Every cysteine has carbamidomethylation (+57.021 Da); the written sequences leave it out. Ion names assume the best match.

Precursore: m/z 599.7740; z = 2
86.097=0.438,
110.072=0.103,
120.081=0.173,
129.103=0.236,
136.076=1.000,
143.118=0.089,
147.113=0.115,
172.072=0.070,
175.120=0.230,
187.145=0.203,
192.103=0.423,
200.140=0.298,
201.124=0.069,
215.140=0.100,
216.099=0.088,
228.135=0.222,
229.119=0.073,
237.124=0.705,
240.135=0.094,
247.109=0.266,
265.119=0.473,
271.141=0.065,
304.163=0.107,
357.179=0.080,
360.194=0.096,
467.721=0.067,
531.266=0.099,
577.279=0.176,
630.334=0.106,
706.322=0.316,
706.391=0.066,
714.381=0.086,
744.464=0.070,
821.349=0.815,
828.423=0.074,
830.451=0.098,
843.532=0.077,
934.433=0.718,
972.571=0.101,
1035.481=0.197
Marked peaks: no assignments
Sequences that fit: no peptide assigned
Measured neutral mass: 1197.533 Da

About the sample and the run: The sample: organism: mouse cecal microbiota; treatment: 100% U-13C glucose labelling; medium: deoxygenated M9 medium with 0.3 g/L sodium thioglycolate; setting: anaerobic incubation. The digesting enzyme was trypsin. Instrument: Orbitrap Fusion Lumos (fragmentation by HCD).